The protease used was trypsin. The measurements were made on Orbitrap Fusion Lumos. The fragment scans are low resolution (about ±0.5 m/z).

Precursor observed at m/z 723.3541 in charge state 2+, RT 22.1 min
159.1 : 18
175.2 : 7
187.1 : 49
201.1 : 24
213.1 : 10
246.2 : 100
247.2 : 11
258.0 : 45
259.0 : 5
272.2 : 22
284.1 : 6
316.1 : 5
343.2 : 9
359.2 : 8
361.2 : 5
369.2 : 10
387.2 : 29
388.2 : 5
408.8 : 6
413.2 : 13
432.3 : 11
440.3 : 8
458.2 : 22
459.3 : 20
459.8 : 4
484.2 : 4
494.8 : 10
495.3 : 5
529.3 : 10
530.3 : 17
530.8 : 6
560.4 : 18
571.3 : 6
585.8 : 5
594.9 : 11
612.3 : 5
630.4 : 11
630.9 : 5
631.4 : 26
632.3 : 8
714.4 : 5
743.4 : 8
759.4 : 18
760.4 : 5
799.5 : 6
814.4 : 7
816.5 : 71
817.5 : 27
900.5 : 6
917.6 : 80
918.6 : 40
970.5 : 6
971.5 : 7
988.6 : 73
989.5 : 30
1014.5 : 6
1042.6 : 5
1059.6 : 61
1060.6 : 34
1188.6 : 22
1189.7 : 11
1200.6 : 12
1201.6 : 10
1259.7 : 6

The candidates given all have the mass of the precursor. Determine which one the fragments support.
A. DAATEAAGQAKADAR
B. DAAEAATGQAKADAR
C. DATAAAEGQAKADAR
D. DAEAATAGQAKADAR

(B)

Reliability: near certain
Fragment annotation: 159.1 -> a2; 175.2 -> y1; 187.1 -> b2; 246.2 -> y2; 258.0 -> b3; 343.2 -> y3-H2O; 359.2 -> a4; 361.2 -> y3; 369.2 -> b4-H2O; 387.2 -> b4; 388.2 -> b4 iso1; 408.8 -> y8++; 432.3 -> y4; 440.3 -> b5-H2O; 458.2 -> b5; 494.8 -> y10++; 529.3 -> b6; 530.3 -> y11++; 560.4 -> y5; 585.8 -> y12-H2O++; 594.9 -> y12++; 612.3 -> b7-H2O; 630.4 -> b7; 631.4 -> y6; 632.3 -> y6 iso1; 714.4 -> parent-H2O++; 759.4 -> y7; 760.4 -> y7 iso1; 799.5 -> y8-NH3; 816.5 -> y8; 817.5 -> y8 iso1; 900.5 -> y9-NH3; 917.6 -> y9; 918.6 -> y9 iso1; 970.5 -> y10-H2O; 971.5 -> y10-NH3; 988.6 -> y10; 989.5 -> y10 iso1; 1014.5 -> b11; 1042.6 -> y11-NH3; 1059.6 -> y11; 1060.6 -> y11 iso1; 1188.6 -> y12; 1189.7 -> y12 iso1; 1200.6 -> b13; 1201.6 -> b13 iso1; 1259.7 -> y13